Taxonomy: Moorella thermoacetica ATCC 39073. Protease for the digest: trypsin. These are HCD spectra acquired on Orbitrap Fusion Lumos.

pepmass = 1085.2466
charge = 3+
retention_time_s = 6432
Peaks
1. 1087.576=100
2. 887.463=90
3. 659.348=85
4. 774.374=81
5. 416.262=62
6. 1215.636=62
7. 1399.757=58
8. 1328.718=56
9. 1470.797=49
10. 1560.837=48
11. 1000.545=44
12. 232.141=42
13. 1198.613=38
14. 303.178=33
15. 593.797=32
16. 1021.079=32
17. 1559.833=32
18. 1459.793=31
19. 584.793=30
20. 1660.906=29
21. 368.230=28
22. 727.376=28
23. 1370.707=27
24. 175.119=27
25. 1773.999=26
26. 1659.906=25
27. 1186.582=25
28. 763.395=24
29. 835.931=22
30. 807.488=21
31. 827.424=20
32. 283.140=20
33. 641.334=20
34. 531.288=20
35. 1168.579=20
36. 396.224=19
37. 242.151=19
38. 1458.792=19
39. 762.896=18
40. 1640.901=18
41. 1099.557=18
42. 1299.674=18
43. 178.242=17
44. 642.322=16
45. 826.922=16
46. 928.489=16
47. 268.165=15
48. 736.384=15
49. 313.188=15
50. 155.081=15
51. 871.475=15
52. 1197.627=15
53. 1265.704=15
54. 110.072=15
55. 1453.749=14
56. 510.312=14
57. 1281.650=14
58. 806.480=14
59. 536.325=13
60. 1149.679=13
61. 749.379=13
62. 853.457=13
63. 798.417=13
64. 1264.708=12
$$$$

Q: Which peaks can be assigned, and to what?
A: imm. H (110.072); y1 (175.119); y2 (232.141); int. LQ (242.151); y3 (303.178); int. ALQ (313.188); y4 (416.262); y5 (531.288); b5 (536.325); b12-H2O^2 (584.793); b12^2 (593.797); y6-H2O (641.334); y6-NH3 (642.322); y6 (659.348); b15-H2O^2 (727.376); b15^2 (736.384); b16-H2O^2 (762.896); b16-H2O^2+i (763.395); y7 (774.374); b17-H2O^2 (798.417); b18-H2O^2 (826.922); b18-NH3^2 (827.424); b18^2 (835.931); b8-H2O (853.457); b8 (871.475); y8 (887.463); b9 (928.489); y9 (1000.545); y10 (1087.576); b11 (1099.557); b12-H2O (1168.579); b12 (1186.582); y11-H2O (1197.627); y11-NH3 (1198.613); y11 (1215.636); b13-H2O (1281.650); b13 (1299.674); y12 (1328.718); b14 (1370.707); y13 (1399.757); b15-H2O (1453.749); y14 (1470.797); y16 (1640.901)

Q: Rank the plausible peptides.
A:
- ALLHTSTFGGNSLATAAGLAALQSILDQDLAGR (99%)

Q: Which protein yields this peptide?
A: Aminotransferase (Moth_1785, Q2RHK3), residues 297 to 329 (other genes whose proteins hold it: 1).

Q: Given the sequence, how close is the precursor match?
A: The theoretical value, m/z 1085.2440, yields a relative error of +2.4 ppm.

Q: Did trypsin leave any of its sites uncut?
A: Missed cleavages: none.